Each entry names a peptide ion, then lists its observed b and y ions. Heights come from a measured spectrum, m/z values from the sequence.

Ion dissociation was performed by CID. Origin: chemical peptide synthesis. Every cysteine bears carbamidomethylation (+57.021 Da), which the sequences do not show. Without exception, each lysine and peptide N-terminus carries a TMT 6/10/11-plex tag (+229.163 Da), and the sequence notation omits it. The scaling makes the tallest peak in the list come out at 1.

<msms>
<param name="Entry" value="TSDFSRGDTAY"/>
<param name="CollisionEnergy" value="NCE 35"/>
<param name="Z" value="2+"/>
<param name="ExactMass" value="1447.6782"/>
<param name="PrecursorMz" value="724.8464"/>
<MZ>331.218 418.250 462.243 490.754 526.214 533.277 548.267 559.741 598.791 634.309 680.345 682.315 767.377 769.348 916.416 923.478 1031.443 1118.475</MZ>
<i>0.03 0.03 0.10 0.02 0.02 0.83 1.00 0.01 0.15 0.22 0.09 0.02 0.06 0.03 0.75 0.01 0.04 0.09</i>
<label>"b1" "b2" "b6^2" "b7^2" "y5" "b3" "b8^2" "y10^2" "b9^2" "b10^2" "b4" "y6" "b5" "y7" "y8" "b6" "y9" "y10"</label>
</msms>

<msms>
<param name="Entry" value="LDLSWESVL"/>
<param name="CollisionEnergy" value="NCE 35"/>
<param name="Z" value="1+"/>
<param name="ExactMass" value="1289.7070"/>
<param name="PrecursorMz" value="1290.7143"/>
<MZ>458.281 571.365 658.397 844.477 948.467 973.519 1060.551 1159.620</MZ>
<i>0.25 0.16 0.23 0.24 0.01 0.87 0.70 1.00</i>
<label>"b2" "b3" "b4" "b5" "y8" "b6" "b7" "b8"</label>
</msms>

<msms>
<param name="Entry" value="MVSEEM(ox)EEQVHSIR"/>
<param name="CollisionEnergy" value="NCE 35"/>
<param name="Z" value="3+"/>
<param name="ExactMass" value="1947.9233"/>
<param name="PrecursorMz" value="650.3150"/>
<MZ>256.651 288.203 361.211 375.235 434.735 460.279 499.257 512.294 547.311 572.774 611.362 637.296 676.354 739.421 787.855 805.396 831.371 868.464 887.913 952.432 997.506 1081.474 1210.517 1437.644</MZ>
<i>0.12 0.12 0.19 0.69 0.12 0.25 0.12 1.00 0.25 0.25 0.50 0.12 0.44 0.44 0.38 0.69 0.19 0.31 0.06 0.25 0.19 0.12 0.12 0.12</i>
<label>"y4^2" "y2" "b1" "y3" "y7^2" "b2" "y8^2" "y4" "b3" "y9^2" "y5" "y10^2" "b4" "y6" "b11^2" "b5" "b12^2" "y7" "b13^2" "b6" "y8" "b7" "b8" "b10"</label>
</msms>

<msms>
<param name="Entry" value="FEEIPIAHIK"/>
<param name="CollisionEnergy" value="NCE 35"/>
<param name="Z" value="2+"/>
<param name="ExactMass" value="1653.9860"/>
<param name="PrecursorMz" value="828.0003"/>
<MZ>376.276 377.239 454.300 489.360 506.281 583.824 626.419 635.324 640.366 697.456 748.408 810.540 845.461 907.593 958.545 1020.677 1029.582 1149.719 1166.641 1278.762 1279.725</MZ>
<i>0.25 0.09 0.01 0.25 0.16 0.05 0.25 0.76 0.01 0.17 0.79 0.05 0.04 1.00 0.14 0.18 0.18 0.10 0.18 0.08 0.13</i>
<label>"y1" "b1" "y6^2" "y2" "b2" "b8^2" "y3" "b3" "b9^2" "y4" "b4" "y5" "b5" "y6" "b6" "y7" "b7" "y8" "b8" "y9" "b9"</label>
</msms>

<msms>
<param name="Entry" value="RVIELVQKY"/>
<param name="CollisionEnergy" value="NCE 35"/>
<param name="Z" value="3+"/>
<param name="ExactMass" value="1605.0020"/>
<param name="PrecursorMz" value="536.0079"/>
<MZ>182.081 193.639 243.174 299.716 334.202 364.237 383.737 386.271 420.779 440.279 470.313 485.340 504.800 539.339 598.424 667.398 712.971 727.466 766.466 840.550 879.550 939.619 1008.593 1067.677</MZ>
<i>0.03 0.04 0.06 0.06 0.01 1.00 0.03 0.06 0.60 0.01 0.92 0.03 0.03 0.12 0.04 0.79 0.08 0.19 0.24 0.26 0.15 0.15 0.01 0.04</i>
<label>"y1" "b1^2" "b2^2" "b3^2" "y3^2" "b4^2" "y4^2" "b1" "b5^2" "y5^2" "b6^2" "b2" "y6^2" "y2" "b3" "y3" "b8^2" "b4" "y4" "b5" "y5" "b6" "y6" "b7"</label>
</msms>

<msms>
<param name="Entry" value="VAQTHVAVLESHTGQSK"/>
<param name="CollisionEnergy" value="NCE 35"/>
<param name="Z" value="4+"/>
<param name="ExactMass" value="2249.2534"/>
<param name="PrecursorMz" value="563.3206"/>
<MZ>329.239 375.221 376.276 383.724 400.276 433.258 443.751 462.591 463.308 468.777 487.267 495.614 501.282 518.311 528.334 534.965 541.300 551.788 553.972 574.853 591.366 596.658 608.330 617.669 625.669 629.382 639.374 641.348 648.388 657.864 682.890 693.383 742.917 749.435 751.420 766.441 811.447 830.454 865.509 886.494 973.526</MZ>
<i>0.02 0.24 0.13 0.90 0.04 0.64 0.05 0.02 0.22 0.53 0.44 0.08 0.14 0.43 0.08 0.36 0.10 0.07 0.08 0.13 0.13 0.11 0.21 0.03 0.08 0.21 0.51 0.03 0.43 0.31 0.12 1.00 0.33 0.20 0.09 0.11 0.01 0.02 0.01 0.02 0.02</i>
<label>"b1" "y5^2" "y1" "b5^2" "b2" "b6^2" "y6^2" "y11^3" "y2" "b7^2" "y7^2" "y12^3" "b12^3" "b8^2" "b3" "b13^3" "y13^3" "y8^2" "b14^3" "b9^2" "y3" "b15^3" "y9^2" "y15^3" "b16^3" "b4" "b10^2" "y16^3" "y4" "y10^2" "b11^2" "y11^2" "y12^2" "y5" "b12^2" "b5" "y13^2" "b14^2" "b6" "y6" "y7"</label>
</msms>

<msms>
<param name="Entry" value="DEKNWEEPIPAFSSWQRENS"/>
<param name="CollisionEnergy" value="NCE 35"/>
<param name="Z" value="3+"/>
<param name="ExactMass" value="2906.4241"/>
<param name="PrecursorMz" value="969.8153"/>
<MZ>345.197 416.252 473.274 474.240 505.237 566.314 630.835 633.295 654.802 695.356 743.883 759.870 800.425 819.374 824.392 831.498 848.951 884.470 888.913 906.406 945.541 958.004 993.438 1001.520 1045.036 1131.620 1138.075 1140.507 1202.105 1211.544 1217.603 1260.662 1280.155 1282.124 1308.597 1344.677 1389.705 1421.681 1518.734 1599.842 1647.776 1776.819</MZ>
<i>0.07 0.02 0.08 0.03 0.03 0.14 0.40 0.03 0.06 1.00 0.60 0.02 0.66 0.06 0.01 0.02 0.03 0.14 0.03 0.09 0.04 0.02 0.17 0.02 0.02 0.03 0.01 0.14 0.02 0.06 0.06 0.08 0.01 0.13 0.97 0.01 0.16 0.03 0.26 0.13 0.06 0.01</i>
<label>"b1" "b3^2" "b4^2" "b2" "y4" "b5^2" "b6^2" "y5" "y11^2" "b7^2" "b8^2" "y13^2" "b9^2" "y6" "y14^2" "b3" "b10^2" "b11^2" "y15^2" "y7" "b4" "b12^2" "y8" "b13^2" "b14^2" "b5" "b15^2" "y9" "b16^2" "y10" "y18^2" "b6" "b17^2" "y19^2" "y11" "b18^2" "b7" "y12" "y13" "b9" "y14" "y15"</label>
</msms>

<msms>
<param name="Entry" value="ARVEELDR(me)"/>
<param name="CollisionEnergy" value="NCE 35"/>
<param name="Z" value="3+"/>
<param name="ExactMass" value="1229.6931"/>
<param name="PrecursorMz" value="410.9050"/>
<MZ>189.135 229.158 273.648 278.692 301.207 304.162 338.169 343.213 417.246 457.308 464.277 465.754 521.790 546.288 675.331 774.399</MZ>
<i>0.34 0.11 0.01 0.02 0.03 0.07 0.01 0.22 0.10 0.02 0.19 0.02 1.00 0.16 0.04 0.02</i>
<label>"y1" "b2^2" "y4^2" "b3^2" "b1" "y2" "y5^2" "b4^2" "y3" "b2" "b6^2" "y7^2" "b7^2" "y4" "y5" "y6"</label>
</msms>

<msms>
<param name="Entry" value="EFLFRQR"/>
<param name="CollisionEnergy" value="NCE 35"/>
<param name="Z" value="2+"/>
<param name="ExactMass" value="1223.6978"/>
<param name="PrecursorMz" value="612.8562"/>
<MZ>303.178 359.213 433.753 461.771 506.281 525.800 606.347 619.365 719.431 766.434 866.500 922.535 1050.593</MZ>
<i>0.25 1.00 0.88 0.62 0.38 0.62 0.25 0.38 0.12 0.38 0.88 0.50 0.75</i>
<label>"y2" "b1" "y6^2" "b5^2" "b2" "b6^2" "y4" "b3" "y5" "b4" "y6" "b5" "b6"</label>
</msms>